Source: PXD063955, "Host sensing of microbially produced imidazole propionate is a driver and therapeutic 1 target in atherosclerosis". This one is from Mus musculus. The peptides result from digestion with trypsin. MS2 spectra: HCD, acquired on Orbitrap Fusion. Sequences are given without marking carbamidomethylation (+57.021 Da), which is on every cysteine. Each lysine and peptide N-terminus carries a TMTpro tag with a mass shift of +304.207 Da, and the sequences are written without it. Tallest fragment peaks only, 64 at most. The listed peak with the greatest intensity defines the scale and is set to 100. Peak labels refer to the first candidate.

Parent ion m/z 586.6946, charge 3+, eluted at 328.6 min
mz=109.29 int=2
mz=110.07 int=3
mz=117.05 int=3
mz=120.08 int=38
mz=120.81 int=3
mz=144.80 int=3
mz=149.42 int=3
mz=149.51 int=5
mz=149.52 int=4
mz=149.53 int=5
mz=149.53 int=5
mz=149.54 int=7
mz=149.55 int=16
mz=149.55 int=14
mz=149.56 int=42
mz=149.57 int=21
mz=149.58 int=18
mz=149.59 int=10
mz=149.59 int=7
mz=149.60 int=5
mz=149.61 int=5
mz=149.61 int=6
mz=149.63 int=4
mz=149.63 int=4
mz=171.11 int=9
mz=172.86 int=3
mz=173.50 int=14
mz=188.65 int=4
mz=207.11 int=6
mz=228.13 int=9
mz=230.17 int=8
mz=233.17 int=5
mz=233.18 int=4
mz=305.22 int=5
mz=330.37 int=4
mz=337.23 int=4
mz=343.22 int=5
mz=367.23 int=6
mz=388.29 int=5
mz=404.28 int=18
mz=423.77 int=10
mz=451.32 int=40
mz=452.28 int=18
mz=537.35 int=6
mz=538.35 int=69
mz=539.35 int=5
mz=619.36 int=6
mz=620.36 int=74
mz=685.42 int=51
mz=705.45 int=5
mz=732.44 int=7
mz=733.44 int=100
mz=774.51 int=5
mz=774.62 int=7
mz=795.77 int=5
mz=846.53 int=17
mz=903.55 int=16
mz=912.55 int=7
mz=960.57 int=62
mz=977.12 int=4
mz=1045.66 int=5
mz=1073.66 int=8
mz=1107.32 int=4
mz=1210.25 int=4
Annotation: imm(F) 120.08 | internal LG 171.11 | internal LGG 228.13 | tag ion 305.22 | y3^2 343.22 | b1 404.28 | y1 451.32 | y2 538.35 | b3 620.36 | y3 685.42 | a4 705.45 | b4 733.44 | b5 846.53 | b6 903.55 | y6 912.55 | b7 960.57 | a8 1045.66 | b8 1073.66
First choice: VTDLLGGLFSK 99%
PTMs: only the fixed ones | Formula: C69[13C]14H138N14[15N]4O22 | Calculated mass: 1757.0584 Da | Precursor mass error: +2.0 ppm | Matched intensity: 61% | Bond coverage: 9 of 10 | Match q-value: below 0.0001 | Precursor neutral mass: 1757.062 Da